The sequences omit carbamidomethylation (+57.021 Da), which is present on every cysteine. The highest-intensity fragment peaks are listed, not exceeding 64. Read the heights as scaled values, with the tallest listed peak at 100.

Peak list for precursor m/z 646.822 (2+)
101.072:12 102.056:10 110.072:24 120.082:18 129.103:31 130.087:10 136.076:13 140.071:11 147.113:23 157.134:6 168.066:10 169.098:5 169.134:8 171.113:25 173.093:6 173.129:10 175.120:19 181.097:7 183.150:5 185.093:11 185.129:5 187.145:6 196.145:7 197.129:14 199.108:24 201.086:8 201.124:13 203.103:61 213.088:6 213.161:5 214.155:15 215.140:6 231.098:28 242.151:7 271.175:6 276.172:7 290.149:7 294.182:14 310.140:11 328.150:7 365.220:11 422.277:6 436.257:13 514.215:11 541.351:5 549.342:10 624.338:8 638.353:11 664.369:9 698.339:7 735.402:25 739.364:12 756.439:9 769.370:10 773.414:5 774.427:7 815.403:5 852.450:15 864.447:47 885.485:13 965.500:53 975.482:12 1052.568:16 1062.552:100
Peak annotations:
147.113 → y1 +K
294.182 → y2 +F
365.220 → y3 +A
436.257 → y4 +A
549.342 → y5 +I
664.369 → y6 +D
735.402 → y7 +A
864.447 → y8 +E
965.500 → y9 +T
1062.552 → y10 +P
231.098 → b2 +TE
328.150 → b3 +P
129.103 → y1-H2O
130.087 → y1-NH3
276.172 → y2-H2O
213.088 → b2-H2O
310.140 → b3-H2O
203.103 → a2
157.134 → int(IA-CO)
171.113 → int(PT-CO)
173.093 → int(EA-CO)
181.097 → int(PT-H2O)
185.129 → int(IA)
199.108 → int(PT)
201.086 → int(EA)
290.149 → int(AAF)
514.215 → int(PTEAD)
102.056 → imm E
120.082 → imm F
Proposed sequence: TEPTEADIAAFK
Match probability: 0.99
PTMs: none
Calculated monoisotopic mass: 1291.6296 Da
Backbone bonds with an ion: 10 of 11
From protein: DUF501 domain-containing protein (SRIMR7_24615, A0ABY3Z4U8)
Position in protein: 16-27
Species: Streptomyces rimosus
Order not shown by the fragments: T1-E2

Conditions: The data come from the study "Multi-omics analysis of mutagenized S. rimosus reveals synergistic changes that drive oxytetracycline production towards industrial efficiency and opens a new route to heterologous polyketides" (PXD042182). Sample from Streptomyces rimosus subsp. rimosus. Proteolysis was carried out with trypsin. The data come from Q Exactive HF. Where isotope peaks gave a fragment's charge, it was converted to its singly charged m/z.